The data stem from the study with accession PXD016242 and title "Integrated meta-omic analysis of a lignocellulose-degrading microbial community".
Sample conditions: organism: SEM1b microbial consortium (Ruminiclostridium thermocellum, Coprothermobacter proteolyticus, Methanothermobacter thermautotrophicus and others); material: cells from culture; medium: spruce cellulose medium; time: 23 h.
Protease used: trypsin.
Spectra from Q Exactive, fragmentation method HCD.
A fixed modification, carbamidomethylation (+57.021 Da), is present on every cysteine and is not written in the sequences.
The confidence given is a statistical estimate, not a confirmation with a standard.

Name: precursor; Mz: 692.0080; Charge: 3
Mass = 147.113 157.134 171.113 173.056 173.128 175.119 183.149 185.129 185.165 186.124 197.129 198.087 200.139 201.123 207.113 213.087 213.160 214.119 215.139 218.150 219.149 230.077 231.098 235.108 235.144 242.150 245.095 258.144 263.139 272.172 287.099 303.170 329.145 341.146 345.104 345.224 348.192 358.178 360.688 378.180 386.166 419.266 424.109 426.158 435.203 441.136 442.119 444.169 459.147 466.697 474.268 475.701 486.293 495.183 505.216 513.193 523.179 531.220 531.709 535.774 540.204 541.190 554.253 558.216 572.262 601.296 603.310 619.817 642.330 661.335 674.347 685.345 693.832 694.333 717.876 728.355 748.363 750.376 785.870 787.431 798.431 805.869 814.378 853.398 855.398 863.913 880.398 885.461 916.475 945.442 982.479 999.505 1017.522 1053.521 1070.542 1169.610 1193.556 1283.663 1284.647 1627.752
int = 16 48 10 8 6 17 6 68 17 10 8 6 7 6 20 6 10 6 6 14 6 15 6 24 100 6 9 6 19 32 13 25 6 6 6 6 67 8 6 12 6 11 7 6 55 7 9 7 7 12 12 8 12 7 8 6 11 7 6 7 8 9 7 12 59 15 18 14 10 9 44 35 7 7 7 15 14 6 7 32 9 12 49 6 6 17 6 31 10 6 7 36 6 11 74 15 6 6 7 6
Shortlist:
  LAYVGDGN(+0.98)NVANSLLHGCAK	0.85
  LAYVGDGNN(+0.98)VANSLLHGCAK	0.10
Formula: C88H140N26O30S; Intensity explained: 63%; Bonds covered: 17 of 19; Stretches of unproven order: L1-A2, G7-N8
Fragment assignments, taking the likeliest candidate: y1 +K 147.11 | y2 +A 218.15 | y3 +C 378.18 | y4 +G 435.20 | y5 +H 572.26 | y6 +L 685.35 | y7 +L 798.43 | y8 +S 885.46 | y9 +N 999.51 | y10 +A 1070.54 | y10 2+ 535.77 | y11 +V 1169.61 | y12 +N 1283.66 | y12 2+ 642.33 | y14 2+ +GN(+0.98) 728.36 | y15 2+ +D 785.87 | y16 +G 1627.75 | y16 2+ 814.38 | y17 2+ +V 863.91 | y18 2+ +Y 945.44 | b2 +LA 185.13 | b3 +Y 348.19 | y2-H2O 200.14 | y2-NH3 201.12 | y9-NH3 982.48 | y10-NH3 1053.52 | y16-NH3 2+ 805.87 | y17-NH3 2+ 855.40 | b6-H2O 601.30 | a2 157.13 | internal VA 171.11 | internal GD 173.06 | internal NV-CO 186.12 | internal AY-CO 207.11 | internal NV 214.12 | internal N(+0.98)N 230.08 | internal AY 235.11 | internal YV-CO 235.14 | internal YV 263.14 | internal GN(+0.98)N 287.10 | internal N(+0.98)NV 329.15 | internal GDGN(+0.98) 345.10 | internal GN(+0.98)NV 386.17 | internal HGCA 426.16